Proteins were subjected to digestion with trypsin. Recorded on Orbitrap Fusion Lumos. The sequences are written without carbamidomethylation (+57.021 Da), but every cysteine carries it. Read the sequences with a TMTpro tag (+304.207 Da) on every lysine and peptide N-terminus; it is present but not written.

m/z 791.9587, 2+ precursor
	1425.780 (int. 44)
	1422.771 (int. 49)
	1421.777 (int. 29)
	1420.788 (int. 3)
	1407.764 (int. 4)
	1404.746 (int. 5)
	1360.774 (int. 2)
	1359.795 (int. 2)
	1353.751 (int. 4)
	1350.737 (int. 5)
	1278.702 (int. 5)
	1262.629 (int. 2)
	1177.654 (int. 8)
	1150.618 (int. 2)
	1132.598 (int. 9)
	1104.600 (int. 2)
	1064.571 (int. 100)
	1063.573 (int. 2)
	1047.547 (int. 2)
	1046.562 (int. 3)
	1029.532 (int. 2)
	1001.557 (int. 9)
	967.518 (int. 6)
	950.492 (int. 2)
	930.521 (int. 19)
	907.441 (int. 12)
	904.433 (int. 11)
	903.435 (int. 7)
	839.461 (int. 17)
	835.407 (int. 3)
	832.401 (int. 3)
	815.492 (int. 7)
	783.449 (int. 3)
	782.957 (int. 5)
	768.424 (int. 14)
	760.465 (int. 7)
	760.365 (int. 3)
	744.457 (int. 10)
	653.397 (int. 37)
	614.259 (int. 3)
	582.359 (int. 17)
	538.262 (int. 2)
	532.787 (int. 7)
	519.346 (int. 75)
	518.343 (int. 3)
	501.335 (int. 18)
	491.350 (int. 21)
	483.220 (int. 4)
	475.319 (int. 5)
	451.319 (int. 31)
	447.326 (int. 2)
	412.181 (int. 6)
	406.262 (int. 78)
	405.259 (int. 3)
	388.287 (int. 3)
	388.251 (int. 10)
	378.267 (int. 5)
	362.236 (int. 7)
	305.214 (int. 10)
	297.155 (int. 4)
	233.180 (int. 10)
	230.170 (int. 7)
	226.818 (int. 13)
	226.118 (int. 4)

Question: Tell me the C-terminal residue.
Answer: Lysine [K].

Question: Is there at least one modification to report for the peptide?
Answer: Nope.

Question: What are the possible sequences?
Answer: TIPQADAMK [99%]

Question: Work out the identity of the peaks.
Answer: 226.118 is int PQ, 297.155 is int PQA, 305.214 is whole tag, 378.267 is a1, 406.262 is b1, 412.181 is int PQAD, 451.319 is y1, 483.220 is int PQADA, 491.350 is a2, 501.335 is b2-18, 519.346 is b2, 532.787 is y7^2, 582.359 is y2, 614.259 is int PQADAM, 653.397 is y3, 744.457 is b4, 768.424 is y4, 782.957 is prec-18^2, 783.449 is prec-17^2, 815.492 is b5, 839.461 is y5, 930.521 is b6, 950.492 is y6-17, 967.518 is y6, 1001.557 is b7, 1046.562 is y7-18, 1047.547 is y7-17, 1064.571 is y7, 1104.600 is a8, 1132.598 is b8, 1177.654 is y8

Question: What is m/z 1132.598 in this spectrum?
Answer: m/z: 1132.598 | Ion: b8 | Description: the first 8 residues (TIPQADAM), charge 1+

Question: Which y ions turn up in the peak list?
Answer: y1, y2, y3, y4, y5, y6, y7 and y8.

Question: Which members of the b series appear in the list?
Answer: b1, b2, b4, b5, b6, b7 and b8.